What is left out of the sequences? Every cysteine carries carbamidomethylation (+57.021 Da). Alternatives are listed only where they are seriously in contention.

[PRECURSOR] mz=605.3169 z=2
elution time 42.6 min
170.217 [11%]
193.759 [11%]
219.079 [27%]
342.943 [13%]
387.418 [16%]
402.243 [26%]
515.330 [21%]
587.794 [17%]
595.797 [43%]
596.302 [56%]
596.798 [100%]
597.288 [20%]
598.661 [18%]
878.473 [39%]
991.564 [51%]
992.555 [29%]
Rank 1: AM(ox)IDTFLNLR
Conf.: 0.90
Monoisotopic mass: 1208.6223 Da
Share of listed intensity explained: 65%
Bonds covered: 4 of 9
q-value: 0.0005
Protein: ATPase, P-type (Transporting), HAD superfamily, subfamily IC (Fjoh_4474, A5FBE4)
Position in protein: 696-705
Residues the ladder does not order: A1-M2, D4-F6, N8-R10
Matched peaks:
| m/z | ion |
|---|---|
| 402.243 | y3 |
| 515.330 | y4 |
| 878.473 | y7 |
| 991.564 | y8 |
| 219.079 | b2 |
| 596.302 | p-H2O²⁺ |
| 596.798 | p-NH3²⁺ |

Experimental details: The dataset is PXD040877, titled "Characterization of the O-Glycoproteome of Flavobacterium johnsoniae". Biological source: Flavobacterium johnsoniae UW101. The sample: strain: UW101; extract: SDS-PAGE gel bands, trypsin digest. Protein cleavage by trypsin. The measurements were made on Orbitrap Fusion Lumos.